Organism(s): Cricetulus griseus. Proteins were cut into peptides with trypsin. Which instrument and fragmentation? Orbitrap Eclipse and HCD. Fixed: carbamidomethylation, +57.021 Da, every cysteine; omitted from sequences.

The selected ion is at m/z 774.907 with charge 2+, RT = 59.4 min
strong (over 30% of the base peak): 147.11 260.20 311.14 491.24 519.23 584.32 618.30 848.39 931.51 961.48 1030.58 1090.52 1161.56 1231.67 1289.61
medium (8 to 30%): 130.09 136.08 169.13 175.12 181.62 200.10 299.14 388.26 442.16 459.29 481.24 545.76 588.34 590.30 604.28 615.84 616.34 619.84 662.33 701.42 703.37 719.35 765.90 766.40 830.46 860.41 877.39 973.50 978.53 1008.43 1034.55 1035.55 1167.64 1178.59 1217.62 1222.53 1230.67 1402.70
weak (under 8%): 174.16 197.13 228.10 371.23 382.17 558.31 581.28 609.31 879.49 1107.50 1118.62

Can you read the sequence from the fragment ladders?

For precursor m/z 774.907 and charge 2+: neutral mass 1547.799 Da.

y fragments, read from the C-terminus, starting with one water and one proton (19.018):
y1 147.11: +128.09 = K
y2 260.20: +113.09 = L/I
y3 388.26: +128.06 = Q
y4 459.29: +71.03 = A
y5 588.34: +129.05 = E
y6 701.42: +113.08 = L/I
y7 830.46: +129.04 = E
y8 931.51: +101.05 = T
y9 1030.58: +99.07 = V
y10 1167.64: +137.06 = H
Remainder from the last y ion to MH+: 381.17 = an unassigned stretch

b series, read from the N-terminus, starting from a proton (1.007):
b 311.14: +310.13 = a gap that could be F + Y
b 382.17: +71.03 = A
b 519.23: +137.06 = H
b 618.30: +99.07 = V
b 719.35: +101.05 = T
b 848.39: +129.04 = E
b 961.48: +113.09 = L/I
b 1090.52: +129.04 = E
b 1161.56: +71.04 = A
b 1289.61: +128.05 = Q
b 1402.70: +113.09 = L/I
From the last b ion up to MH+ less water: 128.10 = K

What the steps support is {310.13}AHVTELEAQLK; they leave the rest open. Any L could be I.

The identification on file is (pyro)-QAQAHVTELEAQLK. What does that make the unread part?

Gap 310.13 -> (pyro)-QAQ (310.128)
Whole peptide: calculated 1547.794 Da, measured 1547.799.

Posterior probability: 0.99
Annotated peaks:
m/z 130.09: y1-NH3
m/z 147.11: y1
m/z 200.10: internal AQ
m/z 260.20: y2
m/z 311.14: b3
m/z 371.23: y3-NH3
m/z 382.17: b4
m/z 388.26: y3
m/z 459.29: y4
m/z 481.24: b9^2+
m/z 491.24: a5
m/z 519.23: b5
m/z 545.76: b10^2+
m/z 581.28: b11^2+
m/z 584.32: y10^2+
m/z 588.34: y5
m/z 590.30: a6
m/z 618.30: b6
m/z 619.84: y11^2+
m/z 701.42: y6
m/z 719.35: b7
m/z 765.90: p-H2O^2+
m/z 766.40: p-NH3^2+
m/z 830.46: y7
m/z 848.39: b8
m/z 931.51: y8
m/z 961.48: b9
m/z 1030.58: y9
m/z 1090.52: b10
m/z 1161.56: b11
m/z 1167.64: y10
m/z 1289.61: b12
m/z 1402.70: b13